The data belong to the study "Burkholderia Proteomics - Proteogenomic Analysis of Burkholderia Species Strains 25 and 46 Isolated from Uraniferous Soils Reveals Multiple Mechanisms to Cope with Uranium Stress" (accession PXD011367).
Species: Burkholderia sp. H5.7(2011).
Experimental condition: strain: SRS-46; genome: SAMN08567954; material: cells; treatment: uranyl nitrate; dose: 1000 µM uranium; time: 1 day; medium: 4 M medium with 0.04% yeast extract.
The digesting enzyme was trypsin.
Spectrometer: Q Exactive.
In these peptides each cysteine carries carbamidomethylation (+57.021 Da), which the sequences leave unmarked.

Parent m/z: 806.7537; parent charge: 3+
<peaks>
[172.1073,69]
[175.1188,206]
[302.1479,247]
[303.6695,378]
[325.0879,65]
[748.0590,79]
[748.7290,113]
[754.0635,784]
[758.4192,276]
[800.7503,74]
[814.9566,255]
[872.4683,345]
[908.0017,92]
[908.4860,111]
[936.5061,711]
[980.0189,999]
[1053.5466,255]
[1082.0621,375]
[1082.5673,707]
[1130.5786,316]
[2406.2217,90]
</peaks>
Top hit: GTPGFSGADLANLVNEAALFAARR (prob. 0.90)
Molecular formula: C106H168N32O33
Theoretical neutral mass: 2417.2452 Da
Mass error: -2.4 ppm
Backbone bonds with an ion: 10 of 23
Residues whose order the peaks leave open: G1-T2, A11-R23
Peaks accounted for: y1 175.1188, internal PGF 302.1479, y22+++ 754.0635, y14++ 758.4192, precursor-H2O+++ 800.7503, y15++ 814.9566, y16++ 872.4683, y17++ 908.0017, y18++ 936.5061, y19++ 980.0189, y20++ 1053.5466, y21++ 1082.0621, y21++ iso1 1082.5673, y22++ 1130.5786